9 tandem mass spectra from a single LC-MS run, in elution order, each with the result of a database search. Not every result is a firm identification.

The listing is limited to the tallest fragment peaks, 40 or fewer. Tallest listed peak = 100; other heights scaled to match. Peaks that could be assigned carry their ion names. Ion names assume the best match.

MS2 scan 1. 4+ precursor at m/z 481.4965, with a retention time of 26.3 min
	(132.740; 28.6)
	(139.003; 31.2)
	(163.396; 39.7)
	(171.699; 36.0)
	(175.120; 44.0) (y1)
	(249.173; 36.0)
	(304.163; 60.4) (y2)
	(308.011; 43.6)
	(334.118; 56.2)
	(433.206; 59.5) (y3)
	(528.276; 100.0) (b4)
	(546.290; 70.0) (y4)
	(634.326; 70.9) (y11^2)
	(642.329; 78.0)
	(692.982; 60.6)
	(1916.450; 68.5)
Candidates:
- RLEEQAAQHKADIEER (strong)

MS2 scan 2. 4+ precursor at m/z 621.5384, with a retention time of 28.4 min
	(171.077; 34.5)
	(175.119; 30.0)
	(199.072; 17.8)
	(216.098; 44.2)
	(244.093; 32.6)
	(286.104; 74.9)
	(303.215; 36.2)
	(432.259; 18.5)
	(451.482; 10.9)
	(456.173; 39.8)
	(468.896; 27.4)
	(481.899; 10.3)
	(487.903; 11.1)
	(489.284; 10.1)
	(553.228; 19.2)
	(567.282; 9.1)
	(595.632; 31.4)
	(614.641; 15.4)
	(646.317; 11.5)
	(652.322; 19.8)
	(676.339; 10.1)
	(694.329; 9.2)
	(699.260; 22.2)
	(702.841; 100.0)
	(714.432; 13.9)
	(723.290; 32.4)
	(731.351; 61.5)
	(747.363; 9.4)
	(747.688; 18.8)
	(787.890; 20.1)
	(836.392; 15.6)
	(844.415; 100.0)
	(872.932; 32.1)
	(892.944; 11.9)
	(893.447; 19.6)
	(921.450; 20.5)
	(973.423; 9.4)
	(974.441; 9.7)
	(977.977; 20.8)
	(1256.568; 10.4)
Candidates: unknown

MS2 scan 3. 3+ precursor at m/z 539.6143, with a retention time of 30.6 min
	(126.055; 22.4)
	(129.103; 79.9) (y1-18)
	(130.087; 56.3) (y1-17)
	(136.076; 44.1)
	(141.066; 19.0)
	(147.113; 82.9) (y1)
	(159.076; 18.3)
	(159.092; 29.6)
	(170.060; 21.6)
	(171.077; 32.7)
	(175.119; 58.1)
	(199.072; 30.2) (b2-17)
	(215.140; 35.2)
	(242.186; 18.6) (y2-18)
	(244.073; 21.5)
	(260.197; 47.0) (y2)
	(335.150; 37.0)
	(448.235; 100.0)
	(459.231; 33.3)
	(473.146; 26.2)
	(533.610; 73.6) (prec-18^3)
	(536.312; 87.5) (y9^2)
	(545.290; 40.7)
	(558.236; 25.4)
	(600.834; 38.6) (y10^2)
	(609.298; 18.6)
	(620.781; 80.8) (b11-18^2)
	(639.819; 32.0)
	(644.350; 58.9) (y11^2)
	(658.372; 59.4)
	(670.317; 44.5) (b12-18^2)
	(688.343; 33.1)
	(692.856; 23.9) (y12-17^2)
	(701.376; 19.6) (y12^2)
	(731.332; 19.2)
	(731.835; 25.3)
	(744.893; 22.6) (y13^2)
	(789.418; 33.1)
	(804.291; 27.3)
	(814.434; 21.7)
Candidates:
- QSNSEANLREEVLK (very strong)

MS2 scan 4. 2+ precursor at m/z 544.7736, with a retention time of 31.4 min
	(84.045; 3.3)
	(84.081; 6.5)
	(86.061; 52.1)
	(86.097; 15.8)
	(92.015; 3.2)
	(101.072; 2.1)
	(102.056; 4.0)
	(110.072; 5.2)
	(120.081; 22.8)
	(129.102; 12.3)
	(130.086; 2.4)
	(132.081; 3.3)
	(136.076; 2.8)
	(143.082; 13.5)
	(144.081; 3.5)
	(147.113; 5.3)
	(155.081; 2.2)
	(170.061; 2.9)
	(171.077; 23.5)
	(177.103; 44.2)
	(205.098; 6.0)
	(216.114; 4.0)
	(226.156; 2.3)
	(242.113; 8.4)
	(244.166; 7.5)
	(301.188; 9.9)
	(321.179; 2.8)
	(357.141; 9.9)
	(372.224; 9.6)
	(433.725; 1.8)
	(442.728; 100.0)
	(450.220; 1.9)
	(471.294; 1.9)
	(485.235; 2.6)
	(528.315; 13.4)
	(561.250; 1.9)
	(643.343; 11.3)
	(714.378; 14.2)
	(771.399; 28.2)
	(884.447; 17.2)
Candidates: not identified

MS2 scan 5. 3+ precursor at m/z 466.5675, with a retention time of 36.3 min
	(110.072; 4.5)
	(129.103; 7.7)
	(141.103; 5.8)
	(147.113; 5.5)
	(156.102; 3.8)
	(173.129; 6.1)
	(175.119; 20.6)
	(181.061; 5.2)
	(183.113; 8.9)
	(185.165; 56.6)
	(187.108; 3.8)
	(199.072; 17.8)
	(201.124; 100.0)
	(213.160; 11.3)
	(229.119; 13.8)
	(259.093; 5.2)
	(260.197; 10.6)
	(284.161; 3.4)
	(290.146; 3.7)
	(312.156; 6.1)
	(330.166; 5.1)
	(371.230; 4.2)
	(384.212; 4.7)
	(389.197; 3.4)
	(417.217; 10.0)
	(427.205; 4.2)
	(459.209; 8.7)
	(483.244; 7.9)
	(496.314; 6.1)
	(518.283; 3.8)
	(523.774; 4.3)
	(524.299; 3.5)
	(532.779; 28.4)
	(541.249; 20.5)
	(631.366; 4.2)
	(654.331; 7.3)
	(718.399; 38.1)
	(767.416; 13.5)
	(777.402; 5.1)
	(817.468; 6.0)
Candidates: unidentified

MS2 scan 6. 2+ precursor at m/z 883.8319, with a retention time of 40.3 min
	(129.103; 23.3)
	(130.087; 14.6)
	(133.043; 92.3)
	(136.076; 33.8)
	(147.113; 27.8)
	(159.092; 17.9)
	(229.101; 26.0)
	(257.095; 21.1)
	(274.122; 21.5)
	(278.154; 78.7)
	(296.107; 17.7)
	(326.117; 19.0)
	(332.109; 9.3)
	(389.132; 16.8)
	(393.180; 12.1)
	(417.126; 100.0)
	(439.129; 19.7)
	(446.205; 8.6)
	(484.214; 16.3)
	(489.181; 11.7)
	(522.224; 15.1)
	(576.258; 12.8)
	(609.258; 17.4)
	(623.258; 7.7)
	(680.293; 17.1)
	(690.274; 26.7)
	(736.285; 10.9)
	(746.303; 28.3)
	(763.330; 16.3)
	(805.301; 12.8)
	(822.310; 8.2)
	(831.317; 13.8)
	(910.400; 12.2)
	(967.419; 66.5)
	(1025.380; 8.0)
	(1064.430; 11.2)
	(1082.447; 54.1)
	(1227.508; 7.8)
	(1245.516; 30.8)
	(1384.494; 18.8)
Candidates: no confident match

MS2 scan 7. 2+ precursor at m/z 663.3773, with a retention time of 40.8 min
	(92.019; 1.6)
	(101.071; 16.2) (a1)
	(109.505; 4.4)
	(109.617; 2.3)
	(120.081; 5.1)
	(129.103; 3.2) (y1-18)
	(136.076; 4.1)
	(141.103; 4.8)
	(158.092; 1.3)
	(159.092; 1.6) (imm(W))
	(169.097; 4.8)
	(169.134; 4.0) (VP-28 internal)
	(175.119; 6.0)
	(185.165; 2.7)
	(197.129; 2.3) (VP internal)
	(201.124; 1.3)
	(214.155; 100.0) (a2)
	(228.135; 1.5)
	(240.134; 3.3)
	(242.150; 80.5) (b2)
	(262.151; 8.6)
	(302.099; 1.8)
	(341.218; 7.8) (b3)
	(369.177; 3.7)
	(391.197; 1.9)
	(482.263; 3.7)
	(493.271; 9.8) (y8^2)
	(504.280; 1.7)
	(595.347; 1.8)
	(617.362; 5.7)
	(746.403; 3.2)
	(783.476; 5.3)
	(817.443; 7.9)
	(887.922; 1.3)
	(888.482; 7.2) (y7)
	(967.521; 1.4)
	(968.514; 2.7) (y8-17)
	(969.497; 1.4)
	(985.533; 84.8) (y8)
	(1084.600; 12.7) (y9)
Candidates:
- QLVPGWKLC[Carbamidomethyl]PK (strong)

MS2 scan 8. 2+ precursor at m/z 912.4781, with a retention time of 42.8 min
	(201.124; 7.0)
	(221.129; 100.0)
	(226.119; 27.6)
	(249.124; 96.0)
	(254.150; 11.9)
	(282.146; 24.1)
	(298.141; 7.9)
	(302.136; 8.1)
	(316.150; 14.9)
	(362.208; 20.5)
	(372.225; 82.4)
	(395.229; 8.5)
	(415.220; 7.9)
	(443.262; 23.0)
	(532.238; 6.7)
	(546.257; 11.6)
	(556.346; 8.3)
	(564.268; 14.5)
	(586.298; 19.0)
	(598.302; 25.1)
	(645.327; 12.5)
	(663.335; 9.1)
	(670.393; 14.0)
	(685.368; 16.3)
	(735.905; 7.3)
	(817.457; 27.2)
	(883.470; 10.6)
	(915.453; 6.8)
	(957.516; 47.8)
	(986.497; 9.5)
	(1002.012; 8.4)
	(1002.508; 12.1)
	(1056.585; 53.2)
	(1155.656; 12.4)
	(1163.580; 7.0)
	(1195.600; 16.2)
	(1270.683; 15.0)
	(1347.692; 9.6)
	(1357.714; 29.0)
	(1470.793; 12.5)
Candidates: no reliable match

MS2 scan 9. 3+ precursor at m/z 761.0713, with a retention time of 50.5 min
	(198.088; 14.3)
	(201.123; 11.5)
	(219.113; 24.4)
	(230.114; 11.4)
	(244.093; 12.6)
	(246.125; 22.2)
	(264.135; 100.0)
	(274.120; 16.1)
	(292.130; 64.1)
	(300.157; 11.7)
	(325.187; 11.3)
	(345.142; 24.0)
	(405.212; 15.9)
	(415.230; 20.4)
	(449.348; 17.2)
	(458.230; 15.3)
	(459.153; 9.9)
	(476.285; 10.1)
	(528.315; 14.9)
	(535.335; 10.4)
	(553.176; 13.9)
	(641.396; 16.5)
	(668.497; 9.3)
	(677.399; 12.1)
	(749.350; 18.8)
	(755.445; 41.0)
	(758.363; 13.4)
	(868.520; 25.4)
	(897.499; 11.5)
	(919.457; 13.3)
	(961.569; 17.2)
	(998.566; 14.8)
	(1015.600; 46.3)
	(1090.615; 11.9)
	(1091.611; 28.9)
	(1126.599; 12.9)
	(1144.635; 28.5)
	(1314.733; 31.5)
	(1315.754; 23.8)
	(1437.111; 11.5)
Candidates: no peptide assigned

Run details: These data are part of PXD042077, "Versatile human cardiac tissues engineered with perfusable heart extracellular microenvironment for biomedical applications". The material is from Sus scrofa domesticus. The sample: material: decellularized heart extracellular matrix hydrogel. Digested with trypsin. The peptide ions were fragmented by HCD; the mass spectrometer was Q Exactive HF.